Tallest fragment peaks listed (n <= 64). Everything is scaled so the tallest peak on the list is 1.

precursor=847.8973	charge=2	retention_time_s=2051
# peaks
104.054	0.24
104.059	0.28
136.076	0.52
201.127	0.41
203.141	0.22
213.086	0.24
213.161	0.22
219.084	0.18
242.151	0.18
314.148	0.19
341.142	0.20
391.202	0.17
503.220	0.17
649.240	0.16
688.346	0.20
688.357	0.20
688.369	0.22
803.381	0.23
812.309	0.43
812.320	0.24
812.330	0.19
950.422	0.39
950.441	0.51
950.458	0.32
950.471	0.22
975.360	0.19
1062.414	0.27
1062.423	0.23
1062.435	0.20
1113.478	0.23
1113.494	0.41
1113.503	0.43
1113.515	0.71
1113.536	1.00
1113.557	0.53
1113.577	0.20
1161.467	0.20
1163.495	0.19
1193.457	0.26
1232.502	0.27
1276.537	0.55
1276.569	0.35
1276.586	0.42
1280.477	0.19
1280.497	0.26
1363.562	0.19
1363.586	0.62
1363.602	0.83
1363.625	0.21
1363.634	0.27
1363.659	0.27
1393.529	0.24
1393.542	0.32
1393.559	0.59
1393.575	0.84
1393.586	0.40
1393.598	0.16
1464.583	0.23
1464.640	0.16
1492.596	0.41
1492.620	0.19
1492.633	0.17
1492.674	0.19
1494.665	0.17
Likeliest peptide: LSMSYYFDRDDVAL, probability 90%
Formula: C76H111N17O25S; Precursor error: +8.4 ppm; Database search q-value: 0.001; Source protein: Ferritin heavy chain (FTH1, P02794); Protein positions: 36-49; Taxon: Homo sapiens; Observed mass: 1693.780 Da
Annotation: 203.14 (y(2)); 688.36 (y(6)); 803.38 (y(7)); 950.46 (y(8)); 1113.52 (y(9)); 1276.59 (y(10)); 1363.63 (y(11)); 1494.67 (y(12)); 201.13 (b(2)); 1393.58 (b(11)); 1492.63 (b(12)); 314.15 (b(3)-H2O); 1464.64 (a(12)); 104.05 (imm M); 136.08 (imm Y)

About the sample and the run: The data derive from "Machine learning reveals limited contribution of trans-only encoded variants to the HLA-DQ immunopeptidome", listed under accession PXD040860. The sample under study is from Homo sapiens. Experimental condition: run type: fraction series; strain: IHW09084; material: HLA-homozygous B lymphoblastoid cells; medium: RPMI with 15% fetal bovine serum and sodium pyruvate; extract: HLA-DQ-bound peptides (SPVL3 antibody affinity eluate); fraction: RP-HPLC fraction 24. The peptides were measured without protease digestion. The instrument used was TripleTOF 5600.